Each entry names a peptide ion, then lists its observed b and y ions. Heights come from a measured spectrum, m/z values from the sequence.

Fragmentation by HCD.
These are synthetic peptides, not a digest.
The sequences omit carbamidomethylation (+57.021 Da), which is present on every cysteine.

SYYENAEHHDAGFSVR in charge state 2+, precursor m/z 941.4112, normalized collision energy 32
1. m=175.119 i=317 "y1"
2. m=251.103 i=333 "b2"
3. m=274.187 i=48 "y2"
4. m=361.219 i=95 "y3"
5. m=414.166 i=174 "b3"
6. m=444.720 i=111 "y8^2+"
7. m=508.288 i=79 "y4"
8. m=513.249 i=222 "y9^2+"
9. m=543.209 i=63 "b4"
10. m=565.309 i=174 "y5"
11. m=577.771 i=63 "y10^2+"
12. m=613.289 i=63 "y11^2+"
13. m=636.346 i=904 "y6"
14. m=657.251 i=48 "b5"
15. m=670.311 i=270 "y12^2+"
16. m=728.289 i=111 "b6"
17. m=734.832 i=111 "y13^2+"
18. m=751.373 i=555 "y7"
19. m=816.363 i=317 "y14^2+"
20. m=888.432 i=999 "y8"
21. m=994.390 i=190 "b8"
22. m=1025.491 i=666 "y9"
23. m=1131.449 i=63 "b9"
24. m=1154.534 i=317 "y10"
25. m=1225.571 i=238 "y11"
26. m=1246.476 i=190 "b10"
27. m=1339.614 i=238 "y12"
28. m=1468.656 i=127 "y13"

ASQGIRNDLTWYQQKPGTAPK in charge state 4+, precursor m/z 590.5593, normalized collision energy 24
1. m=147.113 i=22 "y1"
2. m=159.076 i=178 "b2"
3. m=244.166 i=44 "y2"
4. m=287.135 i=11 "b3"
5. m=344.156 i=22 "b4"
6. m=421.709 i=78 "b8^2+"
7. m=435.231 i=67 "y11^3+"
8. m=457.241 i=11 "b5"
9. m=468.914 i=44 "y12^3+"
10. m=477.772 i=22 "y9^2+"
11. m=478.251 i=67 "b9^2+"
12. m=528.775 i=55 "b10^2+"
13. m=559.304 i=189 "y10^2+"
14. m=570.325 i=100 "y6"
15. m=634.999 i=89 "y16^3+"
16. m=652.343 i=278 "y11^2+"
17. m=672.694 i=100 "y17^3+"
18. m=691.701 i=999 "y18^3+"
19. m=698.420 i=22 "y7"
20. m=702.867 i=477 "y12^2+"
21. m=734.387 i=843 "y19^3+"
22. m=759.409 i=67 "y13^2+"
23. m=763.398 i=355 "y20^3+"
24. m=826.478 i=11 "y8"
25. m=842.411 i=55 "b8"
26. m=873.944 i=22 "y15^2+"
27. m=955.496 i=44 "b9"
28. m=1056.543 i=22 "b10"

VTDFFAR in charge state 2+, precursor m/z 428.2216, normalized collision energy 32
1. m=175.119 i=270 "y1"
2. m=201.123 i=140 "b2"
3. m=246.156 i=70 "y2"
4. m=316.150 i=20 "b3"
5. m=393.224 i=200 "y3"
6. m=540.293 i=799 "y4"
7. m=655.320 i=999 "y5"
8. m=756.367 i=819 "y6"

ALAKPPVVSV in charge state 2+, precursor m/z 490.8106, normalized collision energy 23
1. m=118.086 i=130 "y1"
2. m=185.128 i=210 "b2"
3. m=205.118 i=909 "y2"
4. m=256.166 i=40 "b3"
5. m=289.687 i=40 "b6^2+"
6. m=304.187 i=90 "y3"
7. m=339.221 i=30 "b7^2+"
8. m=384.261 i=30 "b4"
9. m=388.755 i=70 "b8^2+"
10. m=455.292 i=10 "y9^2+"
11. m=597.361 i=180 "y6"
12. m=677.434 i=440 "b7"
13. m=725.456 i=70 "y7"
14. m=776.503 i=999 "b8"
15. m=796.493 i=450 "y8"

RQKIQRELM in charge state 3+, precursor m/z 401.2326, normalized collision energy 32
1. m=150.058 i=856 "y1"
2. m=263.142 i=95 "y2"
3. m=263.677 i=95 "b4^2+"
4. m=285.167 i=428 "b2"
5. m=405.756 i=285 "b6^2+"
6. m=413.262 i=999 "b3"
7. m=470.278 i=951 "b7^2+"
8. m=526.346 i=143 "b4"
9. m=526.820 i=285 "b8^2+"
10. m=548.286 i=238 "y4"
11. m=676.345 i=856 "y5"
12. m=789.429 i=238 "y6"

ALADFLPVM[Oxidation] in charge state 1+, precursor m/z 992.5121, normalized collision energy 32
1. m=166.053 i=300 "y1"
2. m=185.128 i=70 "b2"
3. m=256.166 i=20 "b3"
4. m=265.122 i=150 "y2"
5. m=362.174 i=999 "y3"
6. m=371.193 i=110 "b4"
7. m=475.258 i=80 "y4"
8. m=518.261 i=120 "b5"
9. m=631.345 i=20 "b6"

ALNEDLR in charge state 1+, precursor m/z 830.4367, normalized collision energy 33
1. m=175.119 i=400 "y1"
2. m=185.128 i=20 "b2"
3. m=288.203 i=999 "y2"
4. m=299.171 i=80 "b3"
5. m=403.230 i=80 "y3"
6. m=428.214 i=50 "b4"
7. m=532.273 i=30 "y4"
8. m=543.241 i=90 "b5"